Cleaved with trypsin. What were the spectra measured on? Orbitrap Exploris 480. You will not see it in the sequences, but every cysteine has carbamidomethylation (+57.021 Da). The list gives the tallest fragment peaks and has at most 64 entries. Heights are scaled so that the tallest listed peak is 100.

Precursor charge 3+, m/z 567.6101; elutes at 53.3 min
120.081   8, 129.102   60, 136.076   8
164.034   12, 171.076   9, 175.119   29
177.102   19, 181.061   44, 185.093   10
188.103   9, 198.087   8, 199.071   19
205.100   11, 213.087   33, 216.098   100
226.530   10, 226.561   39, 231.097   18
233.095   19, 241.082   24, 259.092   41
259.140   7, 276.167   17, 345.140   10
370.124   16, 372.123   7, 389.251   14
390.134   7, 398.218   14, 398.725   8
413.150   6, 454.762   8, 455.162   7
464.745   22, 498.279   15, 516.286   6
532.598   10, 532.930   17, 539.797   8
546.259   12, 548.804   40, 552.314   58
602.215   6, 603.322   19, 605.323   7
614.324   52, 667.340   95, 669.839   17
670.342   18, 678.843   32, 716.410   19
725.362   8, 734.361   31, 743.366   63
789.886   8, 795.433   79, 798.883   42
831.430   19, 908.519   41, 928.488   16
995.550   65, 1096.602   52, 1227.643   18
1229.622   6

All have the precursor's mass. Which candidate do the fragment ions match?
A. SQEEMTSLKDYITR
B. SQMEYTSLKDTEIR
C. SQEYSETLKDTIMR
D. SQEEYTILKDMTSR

SQEEMTSLKDYITR (A). Totals of matched b and y ions: 19 for A, 3 for B, 5 for C and 7 for D.

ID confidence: confident
Peak annotations: 136.076 (immonium Y), 175.119 (y1+), 188.103 (a2+), 198.087 (b2-H2O+), 199.071 (b2-NH3+), 205.100 (int(MT-CO)), 216.098 (b2+), 231.097 (int(EE-CO)), 233.095 (int(MT)), 241.082 (int(EE-H2O)), 259.092 (int(EE)), 259.140 (y2-NH3+), 276.167 (y2+), 345.140 (b3+), 372.123 (int(EEM-H2O)), 389.251 (y3+), 390.134 (int(EEM)), 398.218 (y6++), 454.762 (y7++), 498.279 (y8++), 539.797 (y9-H2O++), 548.804 (y9++), 552.314 (y4+), 605.323 (y10-H2O++), 614.324 (y10++), 667.340 (y5+), 669.839 (y11-H2O++), 670.342 (y11-H2O++ isotope), 678.843 (y11++), 734.361 (y12-H2O++), 743.366 (y12++), 795.433 (y6+), 798.883 (y13-NH3++), 908.519 (y7+), 995.550 (y8+), 1096.602 (y9+), 1227.643 (y10+)
Probable second peptide in the scan: GFPDLSANGVR [z=2] - 516.286 (y5+), 603.322 (y6+), 831.430 (y8+), 928.488 (y9+)